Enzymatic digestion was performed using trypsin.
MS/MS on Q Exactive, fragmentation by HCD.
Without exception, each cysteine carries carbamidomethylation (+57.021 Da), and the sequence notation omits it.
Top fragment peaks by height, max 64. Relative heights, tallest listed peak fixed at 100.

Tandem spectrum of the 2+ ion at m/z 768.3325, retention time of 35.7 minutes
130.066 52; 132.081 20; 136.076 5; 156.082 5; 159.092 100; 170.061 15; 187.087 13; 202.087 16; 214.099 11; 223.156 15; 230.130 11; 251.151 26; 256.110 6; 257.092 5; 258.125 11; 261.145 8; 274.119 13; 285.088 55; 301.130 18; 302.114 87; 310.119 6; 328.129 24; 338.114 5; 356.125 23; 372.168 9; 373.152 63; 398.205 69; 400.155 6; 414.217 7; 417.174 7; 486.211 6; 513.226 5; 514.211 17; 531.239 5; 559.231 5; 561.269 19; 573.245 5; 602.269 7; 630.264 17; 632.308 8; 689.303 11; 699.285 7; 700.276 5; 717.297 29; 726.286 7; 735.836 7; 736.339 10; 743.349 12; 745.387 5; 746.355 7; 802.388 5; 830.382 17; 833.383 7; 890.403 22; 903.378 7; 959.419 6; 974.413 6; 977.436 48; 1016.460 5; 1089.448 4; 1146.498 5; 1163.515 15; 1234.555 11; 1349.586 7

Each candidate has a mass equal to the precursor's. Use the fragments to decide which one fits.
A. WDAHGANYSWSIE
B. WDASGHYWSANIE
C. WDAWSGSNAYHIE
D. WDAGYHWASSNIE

C fits best.

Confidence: 0.99
Fragment annotation: imm(W) 159.092; b2 302.114; y3 398.205; b3 373.152; y9 977.436; int HI 251.151; y8 890.403; y4 561.269; int YH 301.130; int HI-CO 223.156; y10 1163.515; a2 274.119; int AW 258.125; int AW-CO 230.130; y11 1234.555; int AYH 372.168; y5 632.308; y2 261.145; y12 1349.586; int YHI 414.217; y6 746.355; y7 833.383; y9-H2O 959.419; int NAYH 486.211; a4 531.239; b4 559.231; imm(Y) 136.076; y10-NH3 1146.498